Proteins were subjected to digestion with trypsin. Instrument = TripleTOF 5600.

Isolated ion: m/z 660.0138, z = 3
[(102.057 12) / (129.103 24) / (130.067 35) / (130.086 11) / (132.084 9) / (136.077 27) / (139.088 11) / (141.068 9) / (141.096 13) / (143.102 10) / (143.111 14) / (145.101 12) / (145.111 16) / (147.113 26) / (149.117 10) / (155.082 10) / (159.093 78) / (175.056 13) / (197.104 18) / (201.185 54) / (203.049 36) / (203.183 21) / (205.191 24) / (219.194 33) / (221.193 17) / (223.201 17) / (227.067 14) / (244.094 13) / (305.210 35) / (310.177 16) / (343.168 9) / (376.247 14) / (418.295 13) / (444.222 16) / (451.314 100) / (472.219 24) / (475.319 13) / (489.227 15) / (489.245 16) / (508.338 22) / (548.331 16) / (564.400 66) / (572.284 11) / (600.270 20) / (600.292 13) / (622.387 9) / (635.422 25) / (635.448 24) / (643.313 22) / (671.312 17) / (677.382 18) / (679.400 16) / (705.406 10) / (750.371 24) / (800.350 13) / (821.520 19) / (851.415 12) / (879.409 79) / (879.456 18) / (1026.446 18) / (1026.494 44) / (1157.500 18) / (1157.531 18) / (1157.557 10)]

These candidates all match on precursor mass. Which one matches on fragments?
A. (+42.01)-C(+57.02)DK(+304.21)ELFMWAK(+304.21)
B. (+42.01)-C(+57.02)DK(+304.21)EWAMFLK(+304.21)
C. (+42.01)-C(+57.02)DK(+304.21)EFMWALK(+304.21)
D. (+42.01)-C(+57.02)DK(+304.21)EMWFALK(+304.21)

Option: C; peptide: (+42.01)-C(+57.02)DK(+304.21)EFMWALK(+304.21). For the b and y ions, the match counts are 4 for A, 5 for B, 9 for C and 6 for D.

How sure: almost certain
Peak assignments: 451.314 = y1, 564.400 = y2, 635.448 = y3, 821.520 = y4, 203.049 = b1, 750.371 = b3, 879.409 = b4, 1026.494 = b5, 1157.531 = b6, 175.056 = a1, 677.382 = internal-DK(+304.21)E, 159.093 = immonium W